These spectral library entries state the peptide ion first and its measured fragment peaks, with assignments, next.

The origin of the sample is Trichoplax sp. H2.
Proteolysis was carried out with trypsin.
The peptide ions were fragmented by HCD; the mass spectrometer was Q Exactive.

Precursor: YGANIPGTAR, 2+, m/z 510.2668
pic 72.0813 / 10
pic 84.0447 / 2
pic 84.0813 / 4
pic 86.0968 / 25 imm L/I
pic 87.0557 / 5 imm N
pic 91.0546 / 1
pic 96.7563 / 4
pic 101.0712 / 2 int(GA-CO)
pic 110.0719 / 1
pic 120.0808 / 9
pic 129.0661 / 1 int(GA)
pic 129.1022 / 6
pic 130.0857 / 1
pic 136.0755 / 43 imm Y
pic 136.0860 / 1
pic 147.1124 / 2
pic 148.0753 / 2
pic 157.1332 / 2
pic 158.0923 / 2 y1-NH3
pic 175.1186 / 11 y1
pic 185.1273 / 1
pic 186.0870 / 10 int(AN)
pic 193.0967 / 4 a2
pic 199.1801 / 2
pic 200.1389 / 4
pic 201.1216 / 2
pic 219.1482 / 6
pic 221.0916 / 25 b2
pic 233.0910 / 1
pic 243.1087 / 8 int(GAN)
pic 247.1072 / 1
pic 247.1442 / 1
pic 251.1421 / 2 y5++
pic 260.1406 / 1
pic 261.9709 / 4
pic 292.1289 / 7 b3
pic 303.1765 / 4
pic 327.1649 / 1 int(PGTA)
pic 328.1975 / 2
pic 356.1917 / 2 y7-NH3++
pic 360.1937 / 1
pic 361.1511 / 11
pic 378.1753 / 2 a4
pic 389.1447 / 4 b4-NH3
pic 404.2252 / 4 y4
pic 406.1715 / 11 b4
pic 406.2224 / 1
pic 418.2023 / 2
pic 438.2339 / 1
pic 474.2353 / 12
pic 484.2511 / 2 y5-NH3
pic 491.2622 / 7 a5
pic 501.2004 / 1
pic 501.2774 / 100 y5
pic 501.3539 / 2
pic 501.7556 / 1 precursor-NH3++
pic 519.2537 / 5 b5
pic 534.2454 / 2
pic 614.3599 / 8 y6
pic 728.4030 / 12 y7
pic 773.3876 / 2
pic 794.3231 / 4
pic 799.4408 / 7 y8
pic 856.4659 / 8 y9
Confidence: 0.99